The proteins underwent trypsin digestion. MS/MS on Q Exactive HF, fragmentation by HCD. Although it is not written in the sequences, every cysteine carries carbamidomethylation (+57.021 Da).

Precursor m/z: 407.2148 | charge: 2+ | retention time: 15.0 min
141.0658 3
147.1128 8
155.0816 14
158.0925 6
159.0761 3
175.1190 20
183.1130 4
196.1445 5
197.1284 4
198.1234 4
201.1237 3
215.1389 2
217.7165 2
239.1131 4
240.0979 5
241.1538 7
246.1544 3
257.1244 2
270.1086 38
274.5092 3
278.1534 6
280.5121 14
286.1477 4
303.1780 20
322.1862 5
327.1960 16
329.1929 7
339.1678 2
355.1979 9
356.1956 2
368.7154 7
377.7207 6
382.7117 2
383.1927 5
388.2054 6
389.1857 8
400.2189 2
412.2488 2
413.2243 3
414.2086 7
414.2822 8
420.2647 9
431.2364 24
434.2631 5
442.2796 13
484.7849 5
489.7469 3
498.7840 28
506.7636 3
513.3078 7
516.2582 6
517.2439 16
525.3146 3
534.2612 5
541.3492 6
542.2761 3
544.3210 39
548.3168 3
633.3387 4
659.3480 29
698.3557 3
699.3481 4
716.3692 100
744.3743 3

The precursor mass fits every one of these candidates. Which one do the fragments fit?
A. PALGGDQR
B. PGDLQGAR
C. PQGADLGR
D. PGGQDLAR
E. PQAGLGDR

Option B: PGDLQGAR. The b and y ions that match come to 3 for A, 10 for B, 2 for C, 5 for D and 2 for E.

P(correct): 0.99
Assignments:
ion	m/z
y1	175.1190
y2	246.1544
y3	303.1780
y4	431.2364
y5	544.3210
y6	659.3480
y7	716.3692
b2	155.0816
b3	270.1086
b4	383.1927
y1-NH3	158.0925
y3-NH3	286.1477
y4-H2O	413.2243
y4-NH3	414.2086
y7-H2O	698.3557
y7-NH3	699.3481
a4	355.1979
int QGA	257.1244